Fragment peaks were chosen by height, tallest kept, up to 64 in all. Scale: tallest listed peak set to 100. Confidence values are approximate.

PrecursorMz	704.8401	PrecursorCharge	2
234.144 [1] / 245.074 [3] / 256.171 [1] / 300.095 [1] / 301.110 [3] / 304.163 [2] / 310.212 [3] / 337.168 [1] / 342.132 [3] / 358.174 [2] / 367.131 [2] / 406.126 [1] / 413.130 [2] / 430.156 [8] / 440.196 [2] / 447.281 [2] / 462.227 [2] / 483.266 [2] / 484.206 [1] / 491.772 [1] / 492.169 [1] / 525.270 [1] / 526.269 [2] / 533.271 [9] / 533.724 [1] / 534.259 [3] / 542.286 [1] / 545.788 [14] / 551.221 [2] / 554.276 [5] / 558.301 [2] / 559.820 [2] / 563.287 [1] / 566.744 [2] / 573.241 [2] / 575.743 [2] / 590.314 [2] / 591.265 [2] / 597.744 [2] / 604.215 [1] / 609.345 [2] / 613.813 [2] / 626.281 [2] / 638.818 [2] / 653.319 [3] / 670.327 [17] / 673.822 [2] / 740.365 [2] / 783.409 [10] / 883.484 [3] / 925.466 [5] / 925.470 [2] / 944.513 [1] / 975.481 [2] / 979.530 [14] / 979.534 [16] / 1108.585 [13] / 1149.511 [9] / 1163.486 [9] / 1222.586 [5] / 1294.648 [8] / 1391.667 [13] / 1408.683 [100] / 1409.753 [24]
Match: NADEPVIHASAER (confidence 90%)
Theoretical neutral mass: 1407.6743 Da; Error: -6.1 ppm; Backbone bonds with an ion: 8 of 12; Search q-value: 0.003; Protein match: Conserved domain protein (BruAb2_0638, Q577Y5); Residues: 39-51; Protein's organism: Brucella abortus; Neutral mass: 1407.666 Da; Termini: one end was not made by the enzyme; Order not fixed by the main ion series: A2-D3, P5-V6, S10-A11, E12-R13
Annotated peaks: b3 at 301.11, y2 at 304.16, int(PVI) at 310.21, int(DEP) at 342.13, y3-NH3 at 358.17, b4-NH3 at 413.13, b4 at 430.16, y4 at 462.23, y5 at 533.27, y10-H2O++ at 545.79, b6 at 626.28, y12-H2O++ at 638.82, y6 at 670.33, y7 at 783.41, y9 at 979.53, y10 at 1108.59, y12 at 1294.65, parent at 1408.68

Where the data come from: Sampled organism(s): Brucella abortus. The sample: material: cell lysate; extract: Strep-tag affinity pull-down of MpcA (MagStrep XT beads). Protease: trypsin. Mass spectrometer used: timsTOF Pro.